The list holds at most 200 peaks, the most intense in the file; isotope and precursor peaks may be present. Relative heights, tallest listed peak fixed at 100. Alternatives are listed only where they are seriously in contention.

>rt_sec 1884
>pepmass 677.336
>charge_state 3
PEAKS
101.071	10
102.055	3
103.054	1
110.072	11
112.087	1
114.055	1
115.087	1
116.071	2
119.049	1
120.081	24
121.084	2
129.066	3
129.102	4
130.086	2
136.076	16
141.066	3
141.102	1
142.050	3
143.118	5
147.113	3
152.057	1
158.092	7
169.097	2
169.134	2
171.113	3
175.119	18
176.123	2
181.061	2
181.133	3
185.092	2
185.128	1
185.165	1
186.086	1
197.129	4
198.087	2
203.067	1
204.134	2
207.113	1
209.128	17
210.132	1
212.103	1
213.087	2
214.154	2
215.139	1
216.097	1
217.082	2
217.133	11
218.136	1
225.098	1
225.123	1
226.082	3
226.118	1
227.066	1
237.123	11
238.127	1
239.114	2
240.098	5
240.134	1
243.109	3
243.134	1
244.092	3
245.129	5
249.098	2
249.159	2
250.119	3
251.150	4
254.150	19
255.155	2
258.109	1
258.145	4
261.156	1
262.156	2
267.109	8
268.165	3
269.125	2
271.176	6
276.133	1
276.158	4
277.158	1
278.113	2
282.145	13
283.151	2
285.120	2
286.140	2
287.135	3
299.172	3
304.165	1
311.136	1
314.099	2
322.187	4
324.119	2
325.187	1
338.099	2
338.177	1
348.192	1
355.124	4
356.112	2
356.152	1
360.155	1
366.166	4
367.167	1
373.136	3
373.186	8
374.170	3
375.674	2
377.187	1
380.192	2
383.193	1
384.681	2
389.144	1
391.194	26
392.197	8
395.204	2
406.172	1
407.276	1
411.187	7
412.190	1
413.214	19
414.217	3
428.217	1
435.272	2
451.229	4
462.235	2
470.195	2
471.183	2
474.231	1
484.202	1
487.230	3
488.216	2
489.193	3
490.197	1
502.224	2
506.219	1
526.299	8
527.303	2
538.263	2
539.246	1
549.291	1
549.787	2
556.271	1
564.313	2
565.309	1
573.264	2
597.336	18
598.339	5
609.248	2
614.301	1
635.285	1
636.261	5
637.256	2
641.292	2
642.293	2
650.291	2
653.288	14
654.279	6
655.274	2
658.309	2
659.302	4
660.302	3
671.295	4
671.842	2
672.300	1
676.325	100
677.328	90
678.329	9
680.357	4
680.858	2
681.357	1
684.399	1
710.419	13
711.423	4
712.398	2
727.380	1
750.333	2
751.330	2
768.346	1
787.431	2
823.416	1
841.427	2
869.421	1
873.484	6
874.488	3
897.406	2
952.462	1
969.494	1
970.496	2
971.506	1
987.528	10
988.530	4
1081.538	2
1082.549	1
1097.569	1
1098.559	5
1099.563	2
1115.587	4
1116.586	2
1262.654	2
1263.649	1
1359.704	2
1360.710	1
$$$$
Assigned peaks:
- y1 +K, 147.113
- y2 +E, 276.158
- y3 +H, 413.214
- y3^2+, 207.113
- y4 +L, 526.299
- y5 +A, 597.336
- y6 +I, 710.419
- y7 +Y, 873.484
- y8 +N, 987.528
- y9 +Q, 1115.587
- y10 +F, 1262.654
- y11 +P, 1359.704
- y11^2+, 680.357
- b1 +[+57.0215]-Q, 186.086
- b2 +L, 299.172
- b3 +E, 428.217
- b4 +Q, 556.271
- b5 +D, 671.295
- b6 +P, 768.346
- y1-H2O, 129.102
- y1-NH3, 130.086
- y2-H2O, 258.145
- y3-H2O, 395.204
- y8-NH3, 970.496
- y9-H2O, 1097.569
- y9-NH3, 1098.559
- y9-H2O^2+, 549.291
- y9-NH3^2+, 549.787
- y11-NH3^2+, 671.842
- b2-NH3, 282.145
- b3-NH3, 411.187
- b4-H2O, 538.263
- b4-NH3, 539.246
- b5-H2O, 653.288
- b5-NH3, 654.279
- b7-H2O, 897.406
- b14-NH3^2+, 869.421
- a1, 158.092
- a2, 271.176
- int DP-CO, 185.092
- int IA, 185.128
- int DP, 213.087
- int LE-CO, 215.139
- int QD-CO, 216.097
- int PF-CO, 217.133
- int LE-H2O, 225.123
- int HE-CO, 239.114
- int EQ-H2O, 240.098
- int QN, 243.109
- int LE, 243.134
- int QD, 244.092
- int PF, 245.129
- int HE-H2O, 249.098
- int NY-CO, 250.119
- int LH, 251.150
- int EQ, 258.109
- int HE, 267.109
- int FQ, 276.133
- int NY, 278.113
- int ALH, 322.187
- int YIA, 348.192
- int EQD-H2O, 355.124
- int DPF, 360.155
- int EQD, 373.136
- int PFQ, 373.186
- int LHE, 380.192
- int QNY, 406.172
- int IALH, 435.272
- int ALHE, 451.229
- int NYIA, 462.235
- int PFQN, 487.230
- int QDPF, 488.216
- int PFQNY, 650.291
- immonium Q, 101.071
- immonium E, 102.055
- immonium H, 110.072
- immonium F, 120.081
- immonium Y, 136.076
- immonium F iso1, 121.084
- int PF-CO iso1, 218.136
- b2-NH3 iso1, 283.151
- b3-NH3 iso1, 412.190
- y3 iso1, 414.217
- y4 iso1, 527.303
- y5 iso1, 598.339
- b5 iso1, 672.300
- y11^2+ iso1, 680.858
- y11^2+ iso2, 681.357
- y6 iso1, 711.423
- y7 iso1, 874.488
- y8-NH3 iso1, 971.506
- y8 iso1, 988.530
- y9-NH3 iso1, 1099.563
- y9 iso1, 1116.586
- y10 iso1, 1263.649
- y11 iso1, 1360.710
Plausible peptides:
1) [+57.0215]-QLEQDPFQNYIALHEK 0.30
2) another sequence or form 0.70

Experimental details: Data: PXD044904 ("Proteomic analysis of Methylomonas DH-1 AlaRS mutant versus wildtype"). Species: Methylomonas sp. Recorded for this sample: strain: DH-1; material: cells; medium: nitrate mineral salts medium with 20% methane. Cleavage enzyme: trypsin. Mass spectrometer: Q Exactive Plus. Fragmentation method: HCD.